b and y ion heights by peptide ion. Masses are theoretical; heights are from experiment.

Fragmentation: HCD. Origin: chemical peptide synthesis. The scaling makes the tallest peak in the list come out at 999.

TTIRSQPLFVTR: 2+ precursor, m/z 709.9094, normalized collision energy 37
Masse 175.119 Int. 879 (y1)
Masse 203.103 Int. 999 (b2)
Masse 276.167 Int. 130 (y2)
Masse 344.193 Int. 120 (b6^2+)
Masse 392.719 Int. 240 (b7^2+)
Masse 449.261 Int. 90 (b8^2+)
Masse 472.288 Int. 100 (b4)
Masse 522.303 Int. 80 (y4)
Masse 559.320 Int. 70 (b5)
Masse 659.385 Int. 130 (y11^2+)
Masse 687.378 Int. 300 (b6)
Masse 732.440 Int. 649 (y6)
Masse 860.499 Int. 200 (y7)
Masse 897.515 Int. 310 (b8)
Masse 947.531 Int. 480 (y8)
Masse 1044.584 Int. 370 (b9)
Masse 1143.652 Int. 80 (b10)

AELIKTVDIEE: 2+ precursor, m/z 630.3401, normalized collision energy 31
Masse 148.060 Int. 999 (y1)
Masse 201.087 Int. 746 (b2)
Masse 277.103 Int. 241 (y2)
Masse 314.171 Int. 614 (b3)
Masse 390.187 Int. 48 (y3)
Masse 427.255 Int. 180 (b4)
Masse 435.750 Int. 60 (b8^2+)
Masse 656.398 Int. 108 (b6)
Masse 755.466 Int. 96 (b7)
Masse 833.425 Int. 229 (y7)
Masse 870.493 Int. 770 (b8)
Masse 946.509 Int. 120 (y8)
Masse 983.577 Int. 313 (b9)
Masse 1059.593 Int. 144 (y9)
Masse 1112.620 Int. 60 (b10)

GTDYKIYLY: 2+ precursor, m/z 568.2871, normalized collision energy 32
Masse 159.076 Int. 150 (b2)
Masse 182.081 Int. 999 (y1)
Masse 274.103 Int. 90 (b3)
Masse 295.165 Int. 200 (y2)
Masse 437.167 Int. 110 (b4)
Masse 565.262 Int. 90 (b5)
Masse 678.346 Int. 370 (b6)
Masse 699.408 Int. 100 (y5)
Masse 841.409 Int. 539 (b7)
Masse 862.471 Int. 60 (y6)
Masse 954.493 Int. 180 (b8)
Masse 977.498 Int. 60 (y7)

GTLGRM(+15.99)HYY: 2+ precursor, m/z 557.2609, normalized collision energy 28
Masse 159.076 Int. 70 (b2)
Masse 182.081 Int. 70 (y1)
Masse 345.145 Int. 500 (y2)
Masse 385.192 Int. 569 (b7^2+)
Masse 421.684 Int. 50 (y6^2+)
Masse 466.724 Int. 999 (b8^2+)
Masse 478.226 Int. 230 (y7^2+)
Masse 482.203 Int. 50 (y3)
Masse 485.283 Int. 50 (b5)
Masse 528.750 Int. 70 (y8^2+)
Masse 629.239 Int. 20 (y4)
Masse 632.318 Int. 60 (b6)
Masse 769.377 Int. 629 (b7)
Masse 785.340 Int. 10 (y5)
Masse 842.361 Int. 140 (y6)
Masse 932.441 Int. 20 (b8)
Masse 955.445 Int. 70 (y7)

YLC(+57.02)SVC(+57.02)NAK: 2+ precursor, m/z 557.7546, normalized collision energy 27
Masse 147.113 Int. 20 (y1)
Masse 218.150 Int. 20 (y2)
Masse 277.155 Int. 250 (b2)
Masse 332.193 Int. 40 (y3)
Masse 419.681 Int. 280 (y7^2+)
Masse 437.185 Int. 100 (b3)
Masse 476.223 Int. 90 (y8^2+)
Masse 492.223 Int. 140 (y4)
Masse 591.292 Int. 110 (y5)
Masse 678.324 Int. 360 (y6)
Masse 838.355 Int. 999 (y7)
Masse 951.439 Int. 90 (y8)

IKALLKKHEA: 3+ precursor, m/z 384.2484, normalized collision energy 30
Masse 219.098 Int. 40 (y2)
Masse 242.186 Int. 150 (b2)
Masse 313.223 Int. 130 (b3)
Masse 356.156 Int. 420 (y3)
Masse 363.219 Int. 240 (y6^2+)
Masse 419.761 Int. 380 (y7^2+)
Masse 426.307 Int. 120 (b4)
Masse 455.279 Int. 889 (y8^2+)
Masse 484.251 Int. 260 (y4)
Masse 519.327 Int. 999 (y9^2+)
Masse 612.346 Int. 290 (y5)
Masse 725.430 Int. 280 (y6)
Masse 838.515 Int. 160 (y7)
Masse 909.552 Int. 110 (y8)

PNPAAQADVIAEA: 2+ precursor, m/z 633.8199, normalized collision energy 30
Masse 219.098 Int. 110 (y2)
Masse 290.135 Int. 150 (y3)
Masse 380.193 Int. 41 (b4)
Masse 451.230 Int. 68 (b5)
Masse 579.289 Int. 164 (b6)
Masse 650.326 Int. 82 (b7)
Masse 765.353 Int. 370 (b8)
Masse 864.421 Int. 999 (b9)
Masse 977.505 Int. 479 (b10)
Masse 1048.542 Int. 356 (b11)

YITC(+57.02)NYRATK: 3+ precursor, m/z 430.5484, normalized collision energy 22
Masse 277.155 Int. 60 (b2)
Masse 456.721 Int. 60 (y7^2+)
Masse 507.245 Int. 999 (y8^2+)
Masse 563.787 Int. 190 (y9^2+)
Masse 752.405 Int. 20 (y6)

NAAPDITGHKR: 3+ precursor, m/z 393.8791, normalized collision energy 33
Masse 175.119 Int. 470 (y1)
Masse 186.087 Int. 330 (b2)
Masse 220.640 Int. 100 (y3^2+)
Masse 249.151 Int. 70 (y4^2+)
Masse 257.124 Int. 70 (b3)
Masse 299.675 Int. 170 (y5^2+)
Masse 303.214 Int. 200 (y2)
Masse 356.217 Int. 280 (y6^2+)
Masse 413.730 Int. 220 (y7^2+)
Masse 440.273 Int. 120 (y3)
Masse 462.257 Int. 759 (y8^2+)
Masse 497.294 Int. 470 (y4)
Masse 497.775 Int. 110 (y9^2+)
Masse 533.294 Int. 50 (y10^2+)
Masse 598.342 Int. 999 (y5)
Masse 711.426 Int. 539 (y6)
Masse 826.453 Int. 659 (y7)
Masse 923.506 Int. 90 (y8)

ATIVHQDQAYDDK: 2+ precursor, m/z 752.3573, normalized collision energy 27
Masse 147.113 Int. 200 (y1)
Masse 173.092 Int. 100 (b2)
Masse 262.140 Int. 689 (y2)
Masse 286.176 Int. 360 (b3)
Masse 377.167 Int. 300 (y3)
Masse 385.245 Int. 170 (b4)
Masse 447.227 Int. 10 (b8^2+)
Masse 482.746 Int. 20 (b9^2+)
Masse 522.303 Int. 310 (b5)
Masse 540.230 Int. 180 (y4)
Masse 560.239 Int. 869 (y9^2+)
Masse 609.773 Int. 649 (y10^2+)
Masse 611.267 Int. 140 (y5)
Masse 650.362 Int. 180 (b6)
Masse 666.315 Int. 400 (y11^2+)
Masse 679.305 Int. 30 (b12^2+)
Masse 716.839 Int. 150 (y12^2+)
Masse 739.326 Int. 210 (y6)
Masse 765.389 Int. 220 (b7)
Masse 854.353 Int. 330 (y7)
Masse 893.448 Int. 120 (b8)
Masse 964.485 Int. 210 (b9)
Masse 982.411 Int. 509 (y8)
Masse 1119.470 Int. 999 (y9)
Masse 1127.548 Int. 150 (b10)
Masse 1218.539 Int. 290 (y10)
Masse 1242.575 Int. 360 (b11)
Masse 1331.623 Int. 50 (y11)
Masse 1357.602 Int. 180 (b12)